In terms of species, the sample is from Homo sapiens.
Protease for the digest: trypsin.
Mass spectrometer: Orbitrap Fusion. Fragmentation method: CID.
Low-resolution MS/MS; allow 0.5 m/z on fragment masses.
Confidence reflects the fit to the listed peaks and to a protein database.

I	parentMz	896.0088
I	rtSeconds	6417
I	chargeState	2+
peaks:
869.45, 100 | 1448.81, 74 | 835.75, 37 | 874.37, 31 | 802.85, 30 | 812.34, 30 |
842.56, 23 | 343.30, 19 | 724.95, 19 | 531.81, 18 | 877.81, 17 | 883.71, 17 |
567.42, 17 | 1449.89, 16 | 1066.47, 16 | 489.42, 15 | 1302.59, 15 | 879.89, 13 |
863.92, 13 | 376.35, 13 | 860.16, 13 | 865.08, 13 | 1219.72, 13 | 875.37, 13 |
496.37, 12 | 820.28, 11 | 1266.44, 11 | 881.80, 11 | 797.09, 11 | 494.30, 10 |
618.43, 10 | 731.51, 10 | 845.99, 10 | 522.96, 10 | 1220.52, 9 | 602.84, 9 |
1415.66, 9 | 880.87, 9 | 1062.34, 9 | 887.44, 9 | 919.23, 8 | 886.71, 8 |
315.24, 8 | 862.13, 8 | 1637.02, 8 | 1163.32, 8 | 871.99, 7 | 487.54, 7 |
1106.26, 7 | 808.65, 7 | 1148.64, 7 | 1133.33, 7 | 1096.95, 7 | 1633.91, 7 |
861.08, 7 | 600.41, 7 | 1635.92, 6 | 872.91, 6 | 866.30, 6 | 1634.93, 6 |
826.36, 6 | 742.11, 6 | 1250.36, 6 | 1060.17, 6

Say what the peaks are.
376.35 y1 +K[TMT6plex]; 489.42 y2 +L; 618.43 y3 +E; 731.51 y4 +L; 1448.81 y12; 724.95 y12(2+); 343.30 b1 +[TMT6plex]-L; 1302.59 b11; 1415.66 b12 +L; 315.24 a1; 1449.89 y12+i

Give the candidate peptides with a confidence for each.
[TMT6plex]-LPTSGGC[Carbamidomethyl]SALELK[TMT6plex]
Probability: 99%
Close rivals: none

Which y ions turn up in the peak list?
y1, y2, y3, y4 and y12.

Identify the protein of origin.
Arsenite methyltransferase (AS3MT, Q9HBK9), residues 328 to 340.